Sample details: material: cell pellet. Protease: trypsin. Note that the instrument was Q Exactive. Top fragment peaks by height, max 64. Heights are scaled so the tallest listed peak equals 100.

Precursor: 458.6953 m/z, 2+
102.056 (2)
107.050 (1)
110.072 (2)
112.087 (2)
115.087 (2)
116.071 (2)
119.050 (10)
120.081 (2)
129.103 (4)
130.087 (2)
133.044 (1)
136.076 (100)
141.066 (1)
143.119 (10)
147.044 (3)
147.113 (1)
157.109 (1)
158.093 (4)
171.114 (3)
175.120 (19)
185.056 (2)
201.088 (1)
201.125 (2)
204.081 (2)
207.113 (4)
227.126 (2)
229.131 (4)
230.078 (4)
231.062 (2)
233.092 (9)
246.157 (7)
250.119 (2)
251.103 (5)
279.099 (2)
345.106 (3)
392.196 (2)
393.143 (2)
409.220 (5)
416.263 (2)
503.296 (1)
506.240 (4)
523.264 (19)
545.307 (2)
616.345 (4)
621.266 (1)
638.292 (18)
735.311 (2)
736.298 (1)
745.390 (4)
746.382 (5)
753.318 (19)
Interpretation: YDDNYAR 0.99
Modifications: none
Molecular formula: C39H53N11O15
Explained intensity: 71%
Backbone bonds with an ion: 6 of 6
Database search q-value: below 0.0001
Protein match: Extracellular solute-binding protein (HMPREF9195_01649, A0AA87TEN7)
Position in protein: 431-437
Observed mass: 915.376 Da
Order taken from the database: none
Fragment annotation: 112.09 is imm. R-NH3 | 136.08 is imm. Y | 157.11 is y1-H2O | 158.09 is y1-NH3 | 175.12 is y1 | 229.13 is y2-NH3 | 230.08 is int DN | 231.06 is int DD | 246.16 is y2 | 251.10 is a2 | 279.10 is b2 | 345.11 is int DDN | 392.20 is y3-NH3 | 393.14 is int DNY | 409.22 is y3 | 506.24 is y4-NH3 | 523.26 is y4 | 621.27 is y5-NH3 | 638.29 is y5 | 735.31 is y6-H2O | 736.30 is y6-NH3 | 753.32 is y6
Probable co-eluting peptide: AVEAEAVAR/2 at m/z 458.25, with 171.11 is b2 | 416.26 is y4 | 545.31 is y5 | 616.35 is y6 | 745.39 is y7